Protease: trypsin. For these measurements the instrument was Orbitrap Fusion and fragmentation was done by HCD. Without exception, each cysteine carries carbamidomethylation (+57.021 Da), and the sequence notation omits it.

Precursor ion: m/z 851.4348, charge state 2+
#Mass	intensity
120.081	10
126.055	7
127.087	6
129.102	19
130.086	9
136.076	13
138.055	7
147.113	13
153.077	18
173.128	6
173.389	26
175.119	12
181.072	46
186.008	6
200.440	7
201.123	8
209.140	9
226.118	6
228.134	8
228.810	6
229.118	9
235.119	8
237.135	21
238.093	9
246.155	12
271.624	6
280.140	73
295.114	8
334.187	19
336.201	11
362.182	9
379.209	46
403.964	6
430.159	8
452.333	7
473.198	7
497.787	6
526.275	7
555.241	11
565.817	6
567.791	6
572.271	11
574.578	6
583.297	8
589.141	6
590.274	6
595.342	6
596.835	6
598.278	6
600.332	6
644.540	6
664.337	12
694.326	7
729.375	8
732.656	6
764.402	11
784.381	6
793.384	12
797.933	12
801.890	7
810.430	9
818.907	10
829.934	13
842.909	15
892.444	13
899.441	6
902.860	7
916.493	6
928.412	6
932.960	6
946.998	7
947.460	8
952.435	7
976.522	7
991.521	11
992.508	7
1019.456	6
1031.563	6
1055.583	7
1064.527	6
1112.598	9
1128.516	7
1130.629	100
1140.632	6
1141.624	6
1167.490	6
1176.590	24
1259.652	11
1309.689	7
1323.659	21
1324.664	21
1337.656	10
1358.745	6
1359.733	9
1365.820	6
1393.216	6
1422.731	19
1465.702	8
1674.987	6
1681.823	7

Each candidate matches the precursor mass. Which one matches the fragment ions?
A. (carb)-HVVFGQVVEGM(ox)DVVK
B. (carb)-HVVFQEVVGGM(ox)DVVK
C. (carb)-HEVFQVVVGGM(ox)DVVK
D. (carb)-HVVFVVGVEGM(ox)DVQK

Option A, (carb)-HVVFGQVVEGM(ox)DVVK. Matches (b and y ions) = 13 for A, 9 for B, 3 for C and 8 for D.

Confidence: fairly high, 90%
Ion assignments: 120.081 -> immonium F; 129.102 -> y1-H2O; 130.086 -> y1-NH3; 147.113 -> y1; 153.077 -> a1; 181.072 -> b1; 280.140 -> b2; 379.209 -> b3; 526.275 -> b4; 583.297 -> b5; 600.332 -> y6-CH4SO; 664.337 -> y6; 694.326 -> b6-NH3; 729.375 -> y7-CH4SO; 810.430 -> b7; 892.444 -> y8; 991.521 -> y9; 1112.598 -> y11-CH4SO; 1176.590 -> y11; 1323.659 -> y12; 1324.664 -> y12 iso1; 1422.731 -> y13